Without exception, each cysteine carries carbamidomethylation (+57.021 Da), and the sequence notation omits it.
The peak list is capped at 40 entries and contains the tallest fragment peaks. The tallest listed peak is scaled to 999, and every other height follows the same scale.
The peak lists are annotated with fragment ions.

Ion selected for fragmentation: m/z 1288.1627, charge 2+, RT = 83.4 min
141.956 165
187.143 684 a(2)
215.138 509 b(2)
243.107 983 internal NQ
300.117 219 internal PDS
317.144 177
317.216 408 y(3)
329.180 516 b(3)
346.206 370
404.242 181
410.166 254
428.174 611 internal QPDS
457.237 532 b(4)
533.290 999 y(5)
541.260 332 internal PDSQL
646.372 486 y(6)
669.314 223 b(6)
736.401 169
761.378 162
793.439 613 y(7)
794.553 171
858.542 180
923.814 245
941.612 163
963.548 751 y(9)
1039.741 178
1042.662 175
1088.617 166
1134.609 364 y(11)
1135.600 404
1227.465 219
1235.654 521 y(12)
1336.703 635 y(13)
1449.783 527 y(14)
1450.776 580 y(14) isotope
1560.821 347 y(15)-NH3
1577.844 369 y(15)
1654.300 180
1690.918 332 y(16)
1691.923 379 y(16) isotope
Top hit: TLNQPDSQLQLTTGNGLFLSEGLK at M+1
Chance of being right: 75%
Runners-up: TLNQPDSQ(deam)LQLTTGNGLFLSEGLK - 15%
The 1 Da shift has two readings: isotope or deamidation.
From protein: Alpha-1-antitrypsin (SERPINA1, P01009)
Organism: Homo sapiens
Observed mass: 2574.311 Da (M+1 peak)

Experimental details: organism=Homo sapiens. Recorded for this sample: clinical group: histologically normal; time: adult; material: ovary; extract: SDS-PAGE gel protein fractionation; method: gel fractionation, LTQ Orbitrap Elite; fraction: 14. Proteolysis: trypsin. Precursors were fragmented using HCD.